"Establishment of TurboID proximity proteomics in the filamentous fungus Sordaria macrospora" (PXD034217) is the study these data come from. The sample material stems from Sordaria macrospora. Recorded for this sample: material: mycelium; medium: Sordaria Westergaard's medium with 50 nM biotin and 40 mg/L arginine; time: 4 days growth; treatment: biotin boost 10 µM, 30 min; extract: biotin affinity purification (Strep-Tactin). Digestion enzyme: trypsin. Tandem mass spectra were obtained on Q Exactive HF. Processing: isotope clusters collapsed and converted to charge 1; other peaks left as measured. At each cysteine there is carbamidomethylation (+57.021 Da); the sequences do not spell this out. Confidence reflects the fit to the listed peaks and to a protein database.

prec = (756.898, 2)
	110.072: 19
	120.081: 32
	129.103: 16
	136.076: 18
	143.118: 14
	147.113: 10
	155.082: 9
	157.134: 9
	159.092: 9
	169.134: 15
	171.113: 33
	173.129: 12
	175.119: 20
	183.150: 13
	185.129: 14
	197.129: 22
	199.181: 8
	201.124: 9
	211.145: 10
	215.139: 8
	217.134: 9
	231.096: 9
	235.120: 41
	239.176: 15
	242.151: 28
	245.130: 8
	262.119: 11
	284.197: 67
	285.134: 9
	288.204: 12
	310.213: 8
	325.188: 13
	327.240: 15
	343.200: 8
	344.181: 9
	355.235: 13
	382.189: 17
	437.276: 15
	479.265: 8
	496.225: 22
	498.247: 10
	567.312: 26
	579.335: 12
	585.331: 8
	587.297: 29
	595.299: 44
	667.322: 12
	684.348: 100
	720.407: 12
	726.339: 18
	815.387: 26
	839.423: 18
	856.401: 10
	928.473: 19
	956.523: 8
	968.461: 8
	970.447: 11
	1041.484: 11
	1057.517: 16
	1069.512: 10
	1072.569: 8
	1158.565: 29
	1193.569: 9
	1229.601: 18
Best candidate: LGLATELMPHFNVA
P(correct): 99%
Mods: none
Molecular formula: C69H109N17O19S
Share of listed intensity explained: 62%
Bond coverage: 8 of 13
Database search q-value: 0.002
From protein: Biotin carboxylase (SMACR_09567, A0A8S8ZG96)
Location: 1657-1670
Protein's organism: Sordaria macrospora
Neutral mass: 1511.781 Da
Specificity: one end was not made by the enzyme
Order not fixed by the main ion series: L1-G2, H10-A14
Explained peaks: 684.348 is y6+, 284.197 is b3+, 595.299 is int PHFNV, 235.120 is int PH, 171.113 is b2+, 120.081 is Imm-F, 1158.565 is y10+, 587.297 is y5+, 242.151 is int GLA, 815.387 is y7+, 567.312 is b6-H2O+, 110.072 is Imm-H, 928.473 is y8+, 1229.601 is y11+, 382.189 is int PHF, 1057.517 is y9+, 327.240 is a4+, 143.118 is a2+, 185.129 is int LA, 355.235 is b4+, 667.322 is y6-NH3+, 262.119 is int FN, 498.247 is int HFNV, 285.134 is int HF, 157.134 is int LA-CO, 231.096 is int TE, 344.181 is int TEL, 585.331 is b6+, 343.200 is int GLAT